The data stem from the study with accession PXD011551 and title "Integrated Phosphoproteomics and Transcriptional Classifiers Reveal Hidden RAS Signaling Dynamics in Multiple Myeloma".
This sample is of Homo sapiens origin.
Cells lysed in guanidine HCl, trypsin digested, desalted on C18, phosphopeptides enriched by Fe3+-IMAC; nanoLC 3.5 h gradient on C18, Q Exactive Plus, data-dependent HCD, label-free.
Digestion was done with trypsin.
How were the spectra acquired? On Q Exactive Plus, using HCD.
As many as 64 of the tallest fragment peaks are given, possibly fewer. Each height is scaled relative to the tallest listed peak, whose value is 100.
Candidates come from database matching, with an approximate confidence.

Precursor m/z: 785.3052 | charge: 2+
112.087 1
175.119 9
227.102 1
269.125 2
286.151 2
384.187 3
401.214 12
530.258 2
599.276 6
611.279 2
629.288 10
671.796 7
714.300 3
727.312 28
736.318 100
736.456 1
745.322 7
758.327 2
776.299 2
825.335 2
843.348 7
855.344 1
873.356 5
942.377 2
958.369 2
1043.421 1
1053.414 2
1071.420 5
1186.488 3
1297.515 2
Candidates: {"EREVDEDS(ph)EPER": 0.99}
Elemental formula: C58H93N18O31P; Cleavages seen: 7 of 11; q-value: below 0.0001; From protein: Ubiquitin carboxyl-terminal hydrolase 39 (USP39, Q53GS9); Location: 75-86; Protein's organism: Homo sapiens; Neutral mass: 1568.596 Da; Order not fixed by the main ion series: E1-R2, E3-D5, P10-E11
Labelled peaks: 112.09 (imm. R-NH3); 175.12 (y1); 227.10 (internal-EP); 269.13 (b2-NH3); 286.15 (b2); 384.19 (y3-NH3); 401.21 (y3); 530.26 (y4); 599.28 (y5-H3PO4); 611.28 (b5-H2O); 629.29 (b5); 671.80 (y11-H3PO4²⁺); 714.30 (y6-H3PO4); 736.32 (prec-H3PO4²⁺); 758.33 (b6); 776.30 (prec-H2O²⁺); 843.35 (y7-H3PO4); 855.34 (b7-H2O); 873.36 (b7); 942.38 (b8-H3PO4); 958.37 (y8-H3PO4); 1071.42 (b9-H3PO4); 1186.49 (y10-H3PO4); 1297.52 (b11-H3PO4)